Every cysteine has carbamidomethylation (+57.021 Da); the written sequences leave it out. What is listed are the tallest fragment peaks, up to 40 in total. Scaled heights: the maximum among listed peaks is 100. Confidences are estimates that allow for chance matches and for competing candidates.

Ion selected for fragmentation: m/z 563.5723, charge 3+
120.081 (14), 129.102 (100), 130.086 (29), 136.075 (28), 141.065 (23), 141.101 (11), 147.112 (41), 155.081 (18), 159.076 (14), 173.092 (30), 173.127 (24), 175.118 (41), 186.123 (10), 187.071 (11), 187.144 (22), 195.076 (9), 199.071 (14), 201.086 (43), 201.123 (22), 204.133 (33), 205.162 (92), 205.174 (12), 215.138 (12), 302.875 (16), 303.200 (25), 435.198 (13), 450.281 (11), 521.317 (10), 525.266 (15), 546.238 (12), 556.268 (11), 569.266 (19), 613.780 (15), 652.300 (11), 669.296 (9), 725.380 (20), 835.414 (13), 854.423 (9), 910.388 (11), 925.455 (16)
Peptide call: ADM(ox)EDLM(diox)SSKDDVGK, probability 0.90
Modifications: oxidation on M3 and dioxidation on M7
Formula: C65H109N17O31S2
Calculated mass: 1687.6917 Da
Error: +2.0 ppm
Share of listed intensity explained: 35%
Bonds covered: 7 of 14
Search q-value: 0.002
Measured neutral mass: 1687.695 Da
Assignments:
y1: 147.112
y2: 204.133
y3: 303.200
y8: 835.414
y10++: 556.268
y11++: 613.780
b2: 187.071
y1-H2O: 129.102
y1-NH3: 130.086
y2-H2O: 186.123
y12-H2O++: 669.296
a2: 159.076

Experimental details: Organism: Mus musculus. Recorded for this sample: genotype: wild type; treatment: anti-MCCA antibody pull-down. Proteins were subjected to digestion with trypsin. How were the spectra acquired? On Q Exactive, using HCD.